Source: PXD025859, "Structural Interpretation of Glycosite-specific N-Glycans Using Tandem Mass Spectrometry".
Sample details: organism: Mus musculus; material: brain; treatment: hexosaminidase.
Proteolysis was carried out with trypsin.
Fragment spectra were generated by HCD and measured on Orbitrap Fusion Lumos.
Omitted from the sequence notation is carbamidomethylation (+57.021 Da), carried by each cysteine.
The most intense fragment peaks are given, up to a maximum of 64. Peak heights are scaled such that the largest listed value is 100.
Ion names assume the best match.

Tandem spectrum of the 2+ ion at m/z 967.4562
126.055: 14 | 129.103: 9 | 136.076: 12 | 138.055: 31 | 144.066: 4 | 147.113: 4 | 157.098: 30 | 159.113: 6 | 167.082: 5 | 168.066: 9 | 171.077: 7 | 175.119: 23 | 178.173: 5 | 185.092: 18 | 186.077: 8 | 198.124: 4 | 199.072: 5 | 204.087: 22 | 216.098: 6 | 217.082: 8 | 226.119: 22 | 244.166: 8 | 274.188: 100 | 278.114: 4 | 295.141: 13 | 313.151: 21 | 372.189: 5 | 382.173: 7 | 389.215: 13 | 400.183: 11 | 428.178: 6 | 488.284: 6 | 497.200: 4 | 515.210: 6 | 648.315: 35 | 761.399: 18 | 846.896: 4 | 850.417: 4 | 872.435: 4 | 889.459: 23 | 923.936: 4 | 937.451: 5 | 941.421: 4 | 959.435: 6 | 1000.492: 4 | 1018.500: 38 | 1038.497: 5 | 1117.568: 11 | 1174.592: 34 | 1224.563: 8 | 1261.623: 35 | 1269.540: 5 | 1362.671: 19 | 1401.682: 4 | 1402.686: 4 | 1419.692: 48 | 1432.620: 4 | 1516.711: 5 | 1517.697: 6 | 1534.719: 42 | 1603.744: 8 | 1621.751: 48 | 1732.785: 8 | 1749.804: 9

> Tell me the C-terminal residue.
Arginine (R).

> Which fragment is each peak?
{"175.119": "y1", "274.188": "y2", "389.215": "y3", "488.284": "y4", "648.315": "y5", "761.399": "y6", "889.459": "y7", "1018.500": "y8", "1117.568": "y9", "1174.592": "y10", "1261.623": "y11", "1362.671": "y12", "1419.692": "y13", "1534.719": "y14", "1621.751": "y15", "1749.804": "y16", "923.936": "y17(2+)", "185.092": "b2", "313.151": "b3", "400.183": "b4", "515.210": "b5", "372.189": "y3-17", "872.435": "y7-17", "1000.492": "y8-18", "1401.682": "y13-18", "1516.711": "y14-18", "1517.697": "y14-17", "1603.744": "y15-18", "1732.785": "y16-17", "167.082": "b2-18", "295.141": "b3-18", "382.173": "b4-18", "497.200": "b5-18", "157.098": "a2", "198.124": "int(PQ-28)", "216.098": "int(QS)", "226.119": "int(PQ)", "428.178": "int(PQSN(+0.98))", "1402.686": "y13-18 M+1"}

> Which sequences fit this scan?
SPQSN(+0.98)GTSGVEQICVDVR
Certainty: confident